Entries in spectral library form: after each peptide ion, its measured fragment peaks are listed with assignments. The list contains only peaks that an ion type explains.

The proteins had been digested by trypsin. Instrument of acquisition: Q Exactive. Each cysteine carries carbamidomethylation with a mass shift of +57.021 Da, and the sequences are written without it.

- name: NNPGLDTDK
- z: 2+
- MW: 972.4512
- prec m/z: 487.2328
        mass    rel. int.   assignment
--------------------------------------
       70.07           39        imm P
       74.06            5        imm T
       84.08           25     imm K-17
       86.10           62      imm L/I
       87.06           34           a1
       88.04            7        imm D
      127.09           27   int. PG-28
      129.10           26        y1-18
      130.09            9        y1-17
      147.11           19           y1
      155.08           29      int. PG
      212.07           53        b2-17
      229.09           38           b2
      363.19            9           y3
      373.19           27         y7^2
      383.19           12    int. PGLD
      478.21            7           y4
      648.32           25           y6
      745.37          100           y7
Chance of being right: 0.99